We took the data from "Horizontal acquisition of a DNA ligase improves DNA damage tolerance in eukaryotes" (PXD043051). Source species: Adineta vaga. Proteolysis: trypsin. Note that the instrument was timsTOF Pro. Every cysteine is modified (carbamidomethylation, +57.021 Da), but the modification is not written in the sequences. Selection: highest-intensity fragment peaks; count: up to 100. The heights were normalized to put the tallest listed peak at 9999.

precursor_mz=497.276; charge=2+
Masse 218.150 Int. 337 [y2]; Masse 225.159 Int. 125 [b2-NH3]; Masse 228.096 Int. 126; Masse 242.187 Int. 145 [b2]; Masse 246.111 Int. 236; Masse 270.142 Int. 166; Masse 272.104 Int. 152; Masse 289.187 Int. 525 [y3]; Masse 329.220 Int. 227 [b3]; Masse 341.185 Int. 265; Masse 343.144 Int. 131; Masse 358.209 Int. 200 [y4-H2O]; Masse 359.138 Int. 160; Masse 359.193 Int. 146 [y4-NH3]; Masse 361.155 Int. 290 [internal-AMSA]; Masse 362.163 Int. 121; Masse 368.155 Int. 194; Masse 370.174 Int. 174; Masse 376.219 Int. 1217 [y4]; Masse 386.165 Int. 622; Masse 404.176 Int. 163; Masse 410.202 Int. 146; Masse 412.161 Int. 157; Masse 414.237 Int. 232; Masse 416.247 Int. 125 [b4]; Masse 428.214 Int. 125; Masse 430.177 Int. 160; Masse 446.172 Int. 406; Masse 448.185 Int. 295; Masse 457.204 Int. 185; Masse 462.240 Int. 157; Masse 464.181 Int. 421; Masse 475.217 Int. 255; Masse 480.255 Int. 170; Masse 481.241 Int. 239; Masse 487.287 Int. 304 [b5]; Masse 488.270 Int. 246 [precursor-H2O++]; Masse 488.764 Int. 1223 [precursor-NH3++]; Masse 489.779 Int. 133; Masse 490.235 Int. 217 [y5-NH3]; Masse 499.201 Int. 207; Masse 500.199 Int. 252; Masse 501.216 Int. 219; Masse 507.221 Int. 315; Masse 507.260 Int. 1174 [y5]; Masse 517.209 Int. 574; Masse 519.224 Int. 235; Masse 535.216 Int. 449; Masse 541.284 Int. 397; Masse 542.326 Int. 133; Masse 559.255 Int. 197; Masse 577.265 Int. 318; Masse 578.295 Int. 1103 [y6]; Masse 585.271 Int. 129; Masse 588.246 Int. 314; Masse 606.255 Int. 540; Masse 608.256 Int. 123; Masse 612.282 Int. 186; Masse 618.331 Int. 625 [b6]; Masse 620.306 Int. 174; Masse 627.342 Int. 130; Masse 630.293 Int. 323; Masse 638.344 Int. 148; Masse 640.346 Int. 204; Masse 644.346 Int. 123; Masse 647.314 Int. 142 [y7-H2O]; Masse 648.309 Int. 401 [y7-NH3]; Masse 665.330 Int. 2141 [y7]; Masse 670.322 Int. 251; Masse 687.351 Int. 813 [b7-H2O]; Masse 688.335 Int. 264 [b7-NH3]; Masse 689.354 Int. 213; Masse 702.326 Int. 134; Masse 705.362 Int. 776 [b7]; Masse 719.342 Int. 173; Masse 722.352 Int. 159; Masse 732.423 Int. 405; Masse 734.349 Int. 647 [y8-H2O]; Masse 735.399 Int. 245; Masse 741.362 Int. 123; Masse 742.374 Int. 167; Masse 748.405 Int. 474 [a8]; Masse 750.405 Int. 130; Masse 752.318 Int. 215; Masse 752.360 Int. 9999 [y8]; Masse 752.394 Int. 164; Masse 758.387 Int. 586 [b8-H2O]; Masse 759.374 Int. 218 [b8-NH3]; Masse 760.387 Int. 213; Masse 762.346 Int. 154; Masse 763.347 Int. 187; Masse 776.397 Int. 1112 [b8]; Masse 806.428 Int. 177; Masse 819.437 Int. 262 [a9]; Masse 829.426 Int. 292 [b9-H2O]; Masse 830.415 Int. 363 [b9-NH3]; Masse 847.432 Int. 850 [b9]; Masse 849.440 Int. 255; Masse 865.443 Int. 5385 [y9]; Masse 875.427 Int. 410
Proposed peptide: KLSSAMSAAK, probability 99%
Modified residues: none
Explained intensity: 69%
Measured neutral mass: 992.537 Da
Order taken from the database: none